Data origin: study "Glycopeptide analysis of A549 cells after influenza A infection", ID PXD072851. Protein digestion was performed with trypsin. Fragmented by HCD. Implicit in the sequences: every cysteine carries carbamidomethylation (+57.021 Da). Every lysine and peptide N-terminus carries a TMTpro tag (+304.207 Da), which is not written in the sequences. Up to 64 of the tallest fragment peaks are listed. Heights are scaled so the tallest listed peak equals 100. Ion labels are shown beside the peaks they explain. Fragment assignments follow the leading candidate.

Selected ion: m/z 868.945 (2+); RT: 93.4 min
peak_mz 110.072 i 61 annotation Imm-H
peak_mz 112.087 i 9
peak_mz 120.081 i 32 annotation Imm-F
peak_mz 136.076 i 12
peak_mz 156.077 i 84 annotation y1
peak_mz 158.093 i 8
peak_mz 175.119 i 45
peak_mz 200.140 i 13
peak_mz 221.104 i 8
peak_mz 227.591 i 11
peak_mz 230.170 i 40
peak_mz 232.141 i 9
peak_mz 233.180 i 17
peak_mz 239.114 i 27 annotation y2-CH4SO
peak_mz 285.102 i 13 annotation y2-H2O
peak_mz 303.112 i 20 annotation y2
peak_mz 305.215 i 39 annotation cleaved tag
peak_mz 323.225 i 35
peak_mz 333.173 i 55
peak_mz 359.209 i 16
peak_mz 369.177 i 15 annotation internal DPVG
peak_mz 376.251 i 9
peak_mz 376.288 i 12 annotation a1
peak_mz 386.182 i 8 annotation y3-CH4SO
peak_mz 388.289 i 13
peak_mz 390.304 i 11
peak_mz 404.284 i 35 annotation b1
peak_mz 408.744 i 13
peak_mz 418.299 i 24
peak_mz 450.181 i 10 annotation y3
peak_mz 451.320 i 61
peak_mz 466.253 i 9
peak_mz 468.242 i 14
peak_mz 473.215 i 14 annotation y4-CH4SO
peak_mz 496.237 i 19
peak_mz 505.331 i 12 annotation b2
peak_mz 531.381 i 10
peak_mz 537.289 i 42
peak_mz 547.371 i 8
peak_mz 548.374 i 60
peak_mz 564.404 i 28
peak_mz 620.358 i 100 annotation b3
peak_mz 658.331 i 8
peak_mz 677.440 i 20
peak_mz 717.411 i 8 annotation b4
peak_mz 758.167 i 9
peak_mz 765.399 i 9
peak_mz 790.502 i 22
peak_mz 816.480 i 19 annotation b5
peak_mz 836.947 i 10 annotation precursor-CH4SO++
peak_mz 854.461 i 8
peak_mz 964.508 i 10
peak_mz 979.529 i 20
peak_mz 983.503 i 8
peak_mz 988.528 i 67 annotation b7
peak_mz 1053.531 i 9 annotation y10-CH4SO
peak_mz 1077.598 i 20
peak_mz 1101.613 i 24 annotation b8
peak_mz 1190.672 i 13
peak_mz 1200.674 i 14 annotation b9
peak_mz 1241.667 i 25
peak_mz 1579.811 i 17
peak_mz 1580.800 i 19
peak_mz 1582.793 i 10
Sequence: VTDPVGDIVSFM[+15.9949]H (prob. 0.99)
Calculated monoisotopic mass: 1735.8776 Da
Backbone bonds with an ion: 11 of 12
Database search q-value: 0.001
Protein: FAS-associated factor 2 (FAF2, Q96CS3)
Position in protein: 129-141
Measured neutral mass: 1735.875 Da
Termini: one end was not made by the enzyme
Residues the ladder does not order: G6-D7